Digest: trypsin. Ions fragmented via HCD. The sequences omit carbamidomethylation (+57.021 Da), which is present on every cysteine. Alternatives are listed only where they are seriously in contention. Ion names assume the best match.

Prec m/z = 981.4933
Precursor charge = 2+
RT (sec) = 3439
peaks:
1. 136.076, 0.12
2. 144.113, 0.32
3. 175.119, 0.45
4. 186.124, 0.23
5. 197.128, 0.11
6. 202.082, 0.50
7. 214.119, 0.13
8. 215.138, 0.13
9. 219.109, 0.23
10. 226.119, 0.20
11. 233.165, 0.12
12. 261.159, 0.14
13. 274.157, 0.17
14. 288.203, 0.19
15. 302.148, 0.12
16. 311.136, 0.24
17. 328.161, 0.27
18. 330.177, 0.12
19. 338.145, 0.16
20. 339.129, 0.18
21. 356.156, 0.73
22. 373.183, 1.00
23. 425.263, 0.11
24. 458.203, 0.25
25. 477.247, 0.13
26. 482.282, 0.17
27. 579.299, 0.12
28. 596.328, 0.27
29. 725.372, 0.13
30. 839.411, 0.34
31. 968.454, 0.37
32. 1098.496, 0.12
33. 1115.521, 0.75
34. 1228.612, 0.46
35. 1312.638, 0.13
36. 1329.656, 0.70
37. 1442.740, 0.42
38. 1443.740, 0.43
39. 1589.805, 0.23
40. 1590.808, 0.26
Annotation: y1 +R = 175.12, y2 +I = 288.20, y3 +H = 425.26, y4 +G = 482.28, y5 +N = 596.33, y6 +E = 725.37, y7 +N = 839.41, y8 +E = 968.45, y9 +F = 1115.52, y10 +L = 1228.61, y11 +T = 1329.66, b2 +SN = 202.08, y5-NH3 = 579.30, y9-NH3 = 1098.50, y11-NH3 = 1312.64, internal TL-H2O = 197.13, internal TL = 215.14, internal LF-CO = 233.17, internal LF = 261.16
ID: SNRFQTLFENENGHIR (prob. 90%)
Modifications: none
Precursor mass error: +11.0 ppm
Matched intensity: 47%
Bond coverage: 12 of 15
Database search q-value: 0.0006
Specificity: one end was not made by the enzyme
Order not shown by the fragments: S1-N2, R3-Q5